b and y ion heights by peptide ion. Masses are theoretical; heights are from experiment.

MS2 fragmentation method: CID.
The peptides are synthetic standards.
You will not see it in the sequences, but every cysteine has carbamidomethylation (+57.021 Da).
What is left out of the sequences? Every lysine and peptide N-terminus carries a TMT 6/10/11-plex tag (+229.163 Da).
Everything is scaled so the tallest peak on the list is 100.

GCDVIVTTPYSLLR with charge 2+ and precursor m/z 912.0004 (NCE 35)
(287.192 2) = b1
(447.222 7) = b2
(488.319 2) = y4
(562.249 100) = b3
(661.318 36) = b4
(748.435 23) = y6
(774.402 41) = b5
(849.483 11) = y7
(873.470 33) = b6
(950.531 27) = y8
(974.518 11) = b7
(1049.599 37) = y9
(1075.566 14) = b8
(1162.683 31) = y10
(1261.751 73) = y11
(1335.682 3) = b10
(1376.778 6) = y12
(1422.714 2) = b11
(1535.798 2) = b12
(1536.809 5) = y13
(1648.882 6) = b13

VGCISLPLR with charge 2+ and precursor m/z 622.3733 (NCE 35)
(175.119 4) = y1
(288.203 1) = y2
(329.239 27) = b1
(385.256 23) = y3
(386.260 13) = b2
(498.340 9) = y4
(546.291 28) = b3
(585.372 24) = y5
(659.375 20) = b4
(698.456 16) = y6
(746.407 56) = b5
(858.487 15) = y7
(859.491 100) = b6
(915.508 92) = y8
(956.544 6) = b7
(1069.628 39) = b8

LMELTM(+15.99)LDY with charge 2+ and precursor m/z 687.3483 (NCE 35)
(297.108 16) = y2
(343.254 2) = b1
(410.192 11) = y3
(474.295 100) = b2
(557.228 16) = y4
(603.337 14) = b3
(658.275 20) = y5
(716.421 39) = b4
(771.359 5) = y6
(817.469 32) = b5
(900.402 5) = y7
(964.505 45) = b6
(1077.589 41) = b7
(1192.615 23) = b8